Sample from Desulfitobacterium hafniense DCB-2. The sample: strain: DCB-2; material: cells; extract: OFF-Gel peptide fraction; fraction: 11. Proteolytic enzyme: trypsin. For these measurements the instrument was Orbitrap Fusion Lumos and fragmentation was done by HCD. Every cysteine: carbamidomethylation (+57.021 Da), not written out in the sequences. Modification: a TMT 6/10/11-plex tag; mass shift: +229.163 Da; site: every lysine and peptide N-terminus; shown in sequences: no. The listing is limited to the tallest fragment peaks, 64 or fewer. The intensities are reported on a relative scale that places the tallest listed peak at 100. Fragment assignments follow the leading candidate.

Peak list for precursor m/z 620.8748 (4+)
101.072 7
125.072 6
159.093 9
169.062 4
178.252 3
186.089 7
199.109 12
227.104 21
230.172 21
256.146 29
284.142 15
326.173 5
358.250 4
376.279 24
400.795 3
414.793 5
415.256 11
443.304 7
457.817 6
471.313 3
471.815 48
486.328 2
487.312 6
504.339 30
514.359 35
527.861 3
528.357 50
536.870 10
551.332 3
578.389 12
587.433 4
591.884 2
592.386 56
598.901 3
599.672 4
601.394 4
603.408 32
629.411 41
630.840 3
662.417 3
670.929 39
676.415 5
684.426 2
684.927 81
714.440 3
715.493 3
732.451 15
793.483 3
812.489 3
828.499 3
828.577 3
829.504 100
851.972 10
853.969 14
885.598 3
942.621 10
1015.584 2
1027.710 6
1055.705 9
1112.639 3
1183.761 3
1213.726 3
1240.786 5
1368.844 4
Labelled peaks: 101.07: imm Q, 159.09: imm W, 186.09: int QG, 199.11: int PE-CO, 227.10: int PE, 230.17: intact tag, 256.15: int PW-CO, 284.14: int PW, 326.17: int PEV, 358.25: b2²⁺, 376.28: y1, 414.79: b3²⁺, 415.26: y5²⁺, 443.30: b4²⁺, 471.82: b5²⁺, 486.33: y2-H2O, 487.31: y2-NH3, 504.34: y2, 528.36: b6²⁺, 587.43: b1, 592.39: b7²⁺, 603.41: y3, 676.42: b9-NH3²⁺, 684.93: b9²⁺, 714.44: y4-H2O, 715.49: b2, 732.45: y4, 828.58: b3, 829.50: y5, 885.60: b4, 942.62: b5, 1015.58: y6, 1027.71: a6, 1055.71: b6, 1112.64: y7, 1183.76: b7, 1240.79: b8, 1368.84: b9
Candidate: KQLGGIQGQPWPEVQK (prob. 0.99)
Mods: only the fixed ones
Explained intensity: 75%
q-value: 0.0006
Source protein: Nicotinate-nucleotide--dimethylbenzimidazole phosphoribosyltransferase (cobT, B8G2F3)
Residues: 62-77
Organism: Desulfitobacterium hafniense
Measured neutral mass: 2479.470 Da
Stretches of unproven order: none